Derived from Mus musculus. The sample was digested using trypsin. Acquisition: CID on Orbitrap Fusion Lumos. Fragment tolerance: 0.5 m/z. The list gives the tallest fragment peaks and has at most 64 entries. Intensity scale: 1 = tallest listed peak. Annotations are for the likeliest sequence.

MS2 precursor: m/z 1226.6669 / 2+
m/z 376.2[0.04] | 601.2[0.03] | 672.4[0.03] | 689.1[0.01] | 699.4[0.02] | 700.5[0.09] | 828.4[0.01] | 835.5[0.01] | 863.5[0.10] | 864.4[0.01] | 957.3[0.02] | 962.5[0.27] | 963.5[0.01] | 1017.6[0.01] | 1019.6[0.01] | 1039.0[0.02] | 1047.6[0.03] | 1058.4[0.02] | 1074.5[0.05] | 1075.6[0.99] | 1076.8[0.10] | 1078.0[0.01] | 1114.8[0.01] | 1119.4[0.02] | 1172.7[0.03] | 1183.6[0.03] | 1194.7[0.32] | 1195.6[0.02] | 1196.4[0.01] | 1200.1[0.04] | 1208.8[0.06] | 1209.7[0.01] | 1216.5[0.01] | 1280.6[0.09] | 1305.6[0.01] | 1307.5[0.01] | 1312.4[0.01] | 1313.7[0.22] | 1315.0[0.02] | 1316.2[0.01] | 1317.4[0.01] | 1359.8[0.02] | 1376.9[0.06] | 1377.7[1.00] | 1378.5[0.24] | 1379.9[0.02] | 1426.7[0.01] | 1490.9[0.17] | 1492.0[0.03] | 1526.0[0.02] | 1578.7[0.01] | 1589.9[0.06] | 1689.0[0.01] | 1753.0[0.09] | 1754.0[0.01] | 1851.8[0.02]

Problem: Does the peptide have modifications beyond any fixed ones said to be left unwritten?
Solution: Yes. To be listed: a TMTpro tag on the N-terminus, oxidation on M14 and a TMTpro tag on K16.

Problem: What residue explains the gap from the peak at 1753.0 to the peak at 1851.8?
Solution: Peak-to-peak difference 98.8; matches valine (V), residue mass 99.1.

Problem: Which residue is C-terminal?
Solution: Lysine, i.e. K.

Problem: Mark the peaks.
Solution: b1 376.2, b3 601.2, a4 672.4, y3 699.4, b4 700.5, b5 863.5, b5 iso1 864.4, b6 962.5, b6 iso1 963.5, a7 1047.6, b7 1075.6, b7 iso1 1076.8, b8 1172.7, y7 1183.6, y8 1280.6, y9-H2O 1359.8, y9 1377.7, y9 iso1 1378.5, y10 1490.9, y10 iso1 1492.0, y11 1589.9, y12 1753.0, y13 1851.8

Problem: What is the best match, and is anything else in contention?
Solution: (+304.21)-APQVYVLPPPEEEM(+15.99)TK(+304.21) [confident]

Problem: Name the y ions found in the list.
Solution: y3, y7, y8, y9, y10, y11, y12 and y13.

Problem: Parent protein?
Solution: Immunoglobulin heavy constant gamma 2A (Ighg2a, P01865), residues 227 to 242 (other genes whose proteins hold it: 3).